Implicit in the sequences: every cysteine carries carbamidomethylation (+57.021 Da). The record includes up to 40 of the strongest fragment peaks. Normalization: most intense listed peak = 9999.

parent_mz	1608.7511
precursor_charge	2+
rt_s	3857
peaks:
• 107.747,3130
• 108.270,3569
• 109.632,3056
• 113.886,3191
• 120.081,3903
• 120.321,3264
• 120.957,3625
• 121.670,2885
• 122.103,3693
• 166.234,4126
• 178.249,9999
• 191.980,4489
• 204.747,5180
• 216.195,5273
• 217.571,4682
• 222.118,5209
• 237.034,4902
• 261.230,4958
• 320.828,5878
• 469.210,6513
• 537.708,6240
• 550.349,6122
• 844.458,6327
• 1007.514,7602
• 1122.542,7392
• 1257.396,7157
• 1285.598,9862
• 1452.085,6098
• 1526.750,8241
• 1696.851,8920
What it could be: {"EYGFVFPSSDIYDGLAAVYDYGQNGVELK": "60%"}
Matched peaks:
| m/z | ion |
|---|---|
| 844.458 | y8 |
| 1007.514 | y9 |
| 1122.542 | y10 |
| 1285.598 | y11 |
| 1526.750 | y14 |
| 1696.851 | y16 |
| 120.081 | immonium F |

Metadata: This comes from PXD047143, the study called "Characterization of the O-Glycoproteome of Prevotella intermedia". Origin (species): Prevotella intermedia ATCC 25611 = DSM 20706. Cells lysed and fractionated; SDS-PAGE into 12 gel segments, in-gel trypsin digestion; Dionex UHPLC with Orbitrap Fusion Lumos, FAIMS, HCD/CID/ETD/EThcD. Sample conditions: strain: ATCC 25611. The proteins had been digested by trypsin. Source instrument: Orbitrap Fusion Lumos.